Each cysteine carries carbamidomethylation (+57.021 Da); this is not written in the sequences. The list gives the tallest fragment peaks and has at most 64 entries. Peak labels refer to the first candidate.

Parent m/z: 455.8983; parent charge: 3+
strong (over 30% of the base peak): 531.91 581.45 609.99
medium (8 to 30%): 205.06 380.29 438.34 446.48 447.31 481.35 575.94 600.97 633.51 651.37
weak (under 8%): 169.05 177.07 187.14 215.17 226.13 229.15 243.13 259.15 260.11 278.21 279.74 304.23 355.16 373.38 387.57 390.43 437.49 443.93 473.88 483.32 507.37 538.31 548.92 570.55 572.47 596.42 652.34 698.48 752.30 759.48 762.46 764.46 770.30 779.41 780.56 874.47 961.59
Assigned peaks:
483.32 → y4+
596.42 → y5+ +L
759.48 → y6+ +Y
380.29 → y6++
874.47 → y7+ +D
961.59 → y8+ +S
481.35 → y8++
531.91 → y9++ +T
581.45 → y10++ +V
609.99 → y11++ +G
205.06 → b2+ +FG
770.30 → b7+
572.47 → y10-H2O++
600.97 → y11-H2O++
177.07 → a2+
Call: FGVTSDYLQHAK (confidence 99%)
Share of listed intensity explained: 63%
Bond coverage: 8 of 11
Taxon: Staphylococcus aureus
Measured neutral mass: 1364.673 Da

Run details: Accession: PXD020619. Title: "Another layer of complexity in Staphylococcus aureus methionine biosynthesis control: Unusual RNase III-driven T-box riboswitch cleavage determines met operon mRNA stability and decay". Species of origin: Staphylococcus aureus subsp. aureus str. Newman. Experimental condition: strain: Newman; material: cells; medium: chemically defined medium without methionine; treatment: methionine addition after methionine deprivation; dose: 10 mM methionine. Protease for the digest: trypsin. Fragment masses are of low resolution, good to about 0.5 m/z.